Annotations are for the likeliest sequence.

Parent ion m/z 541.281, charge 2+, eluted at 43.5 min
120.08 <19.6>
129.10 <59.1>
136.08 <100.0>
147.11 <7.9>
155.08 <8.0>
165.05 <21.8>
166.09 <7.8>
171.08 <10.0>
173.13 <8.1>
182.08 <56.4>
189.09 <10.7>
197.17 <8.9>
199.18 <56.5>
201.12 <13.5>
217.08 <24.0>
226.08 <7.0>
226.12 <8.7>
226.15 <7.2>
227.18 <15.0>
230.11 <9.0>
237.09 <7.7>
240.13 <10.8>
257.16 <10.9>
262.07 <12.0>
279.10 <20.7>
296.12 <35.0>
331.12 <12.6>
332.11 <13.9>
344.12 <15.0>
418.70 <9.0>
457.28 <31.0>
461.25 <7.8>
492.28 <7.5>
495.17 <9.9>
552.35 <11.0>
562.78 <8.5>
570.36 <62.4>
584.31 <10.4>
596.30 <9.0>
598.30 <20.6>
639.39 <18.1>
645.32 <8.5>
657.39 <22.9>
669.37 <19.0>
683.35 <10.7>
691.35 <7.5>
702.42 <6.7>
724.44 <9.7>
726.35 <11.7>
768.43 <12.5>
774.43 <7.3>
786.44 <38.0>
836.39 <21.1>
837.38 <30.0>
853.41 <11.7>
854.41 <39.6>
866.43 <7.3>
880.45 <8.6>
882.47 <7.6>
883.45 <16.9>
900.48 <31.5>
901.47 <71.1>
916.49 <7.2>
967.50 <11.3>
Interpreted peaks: 182.08 = y1 +Y, 296.12 = y2 +N, 257.16 = b2 +KQ, 457.28 = b4 +TV, 570.36 = b5 +I, 657.39 = b6 +S, 786.44 = b7 +E, 900.48 = b8 +N, 279.10 = y2-17, 495.17 = y4-17, 240.13 = b2-17, 552.35 = b5-18, 639.39 = b6-18, 768.43 = b7-18, 882.47 = b8-18, 883.45 = b8-17, 173.13 = int(TV-28), 189.09 = int(SE-28), 201.12 = int(TV), 217.08 = int(SE), 230.11 = int(QT), 331.12 = int(SEN), 136.08 = immonium Y
ID: KQTVISENY
How sure: 0.99
Alternatives: nothing close
Modifications: none
Calculated mass: 1080.5451 Da
Bonds covered: 6 of 8
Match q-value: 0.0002
Protein match: Dedicator of cytokinesis protein 2 (DOCK2, Q92608)
Protein positions: 249-257
Protein's organism: Homo sapiens
Neutral mass: 1080.547 Da
Order taken from the database: K1-Q2, T3-V4

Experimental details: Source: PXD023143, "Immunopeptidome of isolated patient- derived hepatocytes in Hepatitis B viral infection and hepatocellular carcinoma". Sample source (organism): Homo sapiens. Recorded for this sample: extract: HLA-I bound peptides (immunoprecipitation). The peptides under study were measured in the absence of a protease digestion step. Instrument = Orbitrap Fusion Lumos; fragmentation = HCD.